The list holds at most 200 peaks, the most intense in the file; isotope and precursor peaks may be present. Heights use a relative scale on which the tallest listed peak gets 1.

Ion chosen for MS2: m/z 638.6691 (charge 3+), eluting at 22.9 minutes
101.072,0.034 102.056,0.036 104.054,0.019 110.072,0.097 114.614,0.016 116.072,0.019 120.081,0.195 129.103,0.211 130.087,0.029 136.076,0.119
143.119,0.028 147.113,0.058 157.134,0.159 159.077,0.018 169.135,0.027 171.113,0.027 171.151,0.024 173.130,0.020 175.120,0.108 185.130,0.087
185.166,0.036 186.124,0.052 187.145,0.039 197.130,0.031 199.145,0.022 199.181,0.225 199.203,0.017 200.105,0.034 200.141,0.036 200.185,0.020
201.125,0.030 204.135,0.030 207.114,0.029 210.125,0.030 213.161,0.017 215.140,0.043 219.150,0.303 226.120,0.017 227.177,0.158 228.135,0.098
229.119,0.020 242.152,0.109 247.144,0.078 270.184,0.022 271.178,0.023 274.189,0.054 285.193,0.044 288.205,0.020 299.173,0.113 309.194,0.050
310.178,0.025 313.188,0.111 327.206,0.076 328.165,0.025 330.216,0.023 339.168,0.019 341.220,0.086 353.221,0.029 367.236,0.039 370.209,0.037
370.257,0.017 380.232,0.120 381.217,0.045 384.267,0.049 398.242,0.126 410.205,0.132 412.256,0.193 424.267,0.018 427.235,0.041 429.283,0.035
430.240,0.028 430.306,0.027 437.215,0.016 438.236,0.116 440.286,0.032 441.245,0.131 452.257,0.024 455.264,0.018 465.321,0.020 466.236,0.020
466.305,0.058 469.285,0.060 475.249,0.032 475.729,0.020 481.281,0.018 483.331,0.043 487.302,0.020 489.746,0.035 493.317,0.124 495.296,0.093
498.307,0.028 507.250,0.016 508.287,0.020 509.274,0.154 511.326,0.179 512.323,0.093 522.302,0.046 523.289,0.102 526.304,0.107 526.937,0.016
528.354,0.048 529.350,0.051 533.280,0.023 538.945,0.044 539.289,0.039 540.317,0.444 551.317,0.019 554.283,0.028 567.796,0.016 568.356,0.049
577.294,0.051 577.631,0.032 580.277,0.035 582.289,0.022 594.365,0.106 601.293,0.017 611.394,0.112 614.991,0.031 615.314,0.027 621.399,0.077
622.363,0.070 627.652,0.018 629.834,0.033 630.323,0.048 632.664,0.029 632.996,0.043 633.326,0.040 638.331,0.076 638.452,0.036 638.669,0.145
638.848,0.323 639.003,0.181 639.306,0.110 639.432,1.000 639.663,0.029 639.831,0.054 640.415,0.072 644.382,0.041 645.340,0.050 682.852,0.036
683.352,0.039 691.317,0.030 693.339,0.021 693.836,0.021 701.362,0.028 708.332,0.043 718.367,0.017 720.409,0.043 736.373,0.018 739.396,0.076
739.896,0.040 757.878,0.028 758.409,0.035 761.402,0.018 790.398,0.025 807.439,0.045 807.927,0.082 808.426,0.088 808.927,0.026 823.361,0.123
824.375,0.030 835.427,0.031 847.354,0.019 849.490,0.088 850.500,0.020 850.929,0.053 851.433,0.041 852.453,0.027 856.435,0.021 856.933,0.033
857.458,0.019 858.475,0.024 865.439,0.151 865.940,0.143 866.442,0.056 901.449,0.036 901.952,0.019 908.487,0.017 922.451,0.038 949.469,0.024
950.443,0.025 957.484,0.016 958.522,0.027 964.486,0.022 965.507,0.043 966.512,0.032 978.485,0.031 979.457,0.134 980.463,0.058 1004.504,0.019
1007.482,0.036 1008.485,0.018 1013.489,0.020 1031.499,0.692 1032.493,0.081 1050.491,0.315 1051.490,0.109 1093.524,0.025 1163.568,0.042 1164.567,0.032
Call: ALDHLRQDGTYDQILR
Match confidence: 99%
Matched intensity: 18%
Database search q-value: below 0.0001
Protein: Solute-binding protein family 3/N-terminal domain-containing protein (DVU_1388, Q72C96)
Position in protein: 227-242
Organism: Nitratidesulfovibrio vulgaris
Fragment matches: 639.003 (precursor 3+ isotope); 157.134 (a2); 865.439 (y14 2+); 638.669 (precursor 3+); 865.940 (y14 2+ isotope); 136.076 (imm. Y); 175.120 (y1); 110.072 (imm. H); 512.323 (y4-NH3); 808.426 (y13 2+ isotope); 185.130 (b2); 807.927 (y13 2+); 739.396 (y12 2+); 866.442 (y14 2+ 2nd isotope); 577.294 (y14 3+); 529.350 (y4); 384.267 (y3-NH3); 807.439 (y6); 965.507 (y8); 632.996 (precursor-NH3 3+); 644.382 (y5); 739.896 (y12 2+ isotope); 633.326 (precursor-NH3 3+ isotope); 683.352 (y11 2+ isotope); 682.852 (y11 2+); 101.072 (imm. Q); 856.933 (y14-NH3 2+); 475.249 (b8 2+); 577.631 (y14 3+ isotope); 966.512 (y8 isotope); 614.991 (y15 3+); 632.664 (precursor-H2O 3+); 554.283 (b10 2+); 808.927 (y13 2+ 2nd isotope); 271.178 (y2-NH3); 856.435 (y14-H2O 2+); 288.205 (y2); 908.487 (y7); 437.215 (b4)
Probable co-eluting peptide: ILAGVDQNFDGK (2+, m/z 638.83): 147.113 (y1); 204.135 (y2); 227.177 (b2); 580.277 (y5); 708.332 (y6); 823.361 (y7); 979.457 (y9); 1050.491 (y10); 1163.568 (y11)

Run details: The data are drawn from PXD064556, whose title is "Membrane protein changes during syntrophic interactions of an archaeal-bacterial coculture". Species listed for the study: Nitratidesulfovibrio vulgaris str. Hildenborough and Methanococcus maripaludis S2. Sample details: material: whole cells; medium: CCMA medium, anaerobic, 37 °C; time: stationary phase. Proteins were cut into peptides with trypsin. The instrument was Orbitrap Exploris 480, and the fragmentation method was HCD.